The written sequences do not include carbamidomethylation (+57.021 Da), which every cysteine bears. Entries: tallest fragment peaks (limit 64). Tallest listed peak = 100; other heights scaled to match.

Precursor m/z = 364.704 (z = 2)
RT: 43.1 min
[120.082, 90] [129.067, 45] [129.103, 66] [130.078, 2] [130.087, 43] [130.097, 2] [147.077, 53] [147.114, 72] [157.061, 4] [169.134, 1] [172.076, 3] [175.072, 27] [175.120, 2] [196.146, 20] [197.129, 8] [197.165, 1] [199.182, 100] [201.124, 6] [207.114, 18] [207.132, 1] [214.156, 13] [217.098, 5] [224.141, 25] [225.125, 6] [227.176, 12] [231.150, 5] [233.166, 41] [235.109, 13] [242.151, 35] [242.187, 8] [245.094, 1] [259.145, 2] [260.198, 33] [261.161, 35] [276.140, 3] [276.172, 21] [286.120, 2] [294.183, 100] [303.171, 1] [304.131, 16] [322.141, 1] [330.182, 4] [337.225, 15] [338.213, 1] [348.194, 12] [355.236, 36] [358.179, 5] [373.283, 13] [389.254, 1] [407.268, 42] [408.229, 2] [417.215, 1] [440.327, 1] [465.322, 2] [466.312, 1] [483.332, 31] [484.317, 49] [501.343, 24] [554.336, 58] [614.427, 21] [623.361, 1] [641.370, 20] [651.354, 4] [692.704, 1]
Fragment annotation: 120.08: imm F, 129.10: y(1)-H2O, 130.09: y(1)-NH3, 147.08: a(2), 147.11: y(1), 157.06: b(2)-H2O, 175.07: b(2), 207.11: internal-SF-CO, 217.10: internal-SF-H2O, 233.17: internal-FL-CO, 235.11: internal-SF, 261.16: internal-FL, 276.17: y(2)-H2O, 294.18: y(2), 304.13: b(3)-H2O, 322.14: b(3), 330.18: internal-SFL-H2O, 348.19: internal-SFL, 389.25: y(3)-H2O, 407.27: y(3), 408.23: internal-FLF, 417.22: b(4)-H2O, 554.34: y(4), 623.36: y(5)-H2O, 641.37: y(5)
Best candidate: SSFLFK (99%)
Modified residues: none; Calculated monoisotopic mass: 727.3905 Da; Bond coverage: 5 of 5; From protein: E3 ubiquitin-protein ligase MYCBP2 (MYCBP2, O75592); Protein positions: 3004-3009; Species: Homo sapiens; Residues whose order the peaks leave open: none

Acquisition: The sample was prepared from Homo sapiens. Cleavage enzyme: trypsin. These are HCD spectra.